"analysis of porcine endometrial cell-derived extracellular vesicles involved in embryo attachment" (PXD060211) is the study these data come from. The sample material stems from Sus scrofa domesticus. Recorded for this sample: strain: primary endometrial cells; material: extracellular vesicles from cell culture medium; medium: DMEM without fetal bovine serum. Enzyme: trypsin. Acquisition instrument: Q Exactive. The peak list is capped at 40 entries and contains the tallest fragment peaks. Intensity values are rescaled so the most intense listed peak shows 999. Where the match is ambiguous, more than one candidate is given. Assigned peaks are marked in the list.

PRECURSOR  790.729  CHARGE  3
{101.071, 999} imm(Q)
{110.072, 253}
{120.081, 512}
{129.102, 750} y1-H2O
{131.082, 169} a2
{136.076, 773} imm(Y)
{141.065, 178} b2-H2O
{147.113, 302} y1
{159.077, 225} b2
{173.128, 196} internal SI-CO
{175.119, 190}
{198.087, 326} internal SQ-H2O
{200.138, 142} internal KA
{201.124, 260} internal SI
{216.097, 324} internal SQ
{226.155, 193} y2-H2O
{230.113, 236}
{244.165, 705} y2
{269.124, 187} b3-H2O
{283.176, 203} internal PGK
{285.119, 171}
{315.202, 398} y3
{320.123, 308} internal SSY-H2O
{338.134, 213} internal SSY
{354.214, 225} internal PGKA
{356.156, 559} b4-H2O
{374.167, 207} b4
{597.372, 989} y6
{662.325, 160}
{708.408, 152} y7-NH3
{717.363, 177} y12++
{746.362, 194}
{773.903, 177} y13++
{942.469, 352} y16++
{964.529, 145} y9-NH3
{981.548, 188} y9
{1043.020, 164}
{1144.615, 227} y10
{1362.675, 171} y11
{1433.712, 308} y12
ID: ASQSISSYLAW[Dioxidation]YQQQPGKAPK (confidence 90%)
Modifications: dioxidation on W11 | Molecular formula: C106H160N28O34 | Calculated mass: 2369.1652 Da | Share of listed intensity explained: 85% | Cleavages seen: 12 of 20 | Precursor neutral mass: 2369.165 Da | Stretches of unproven order: A1-S2, Q3-S4, S6-Y8, P16-K18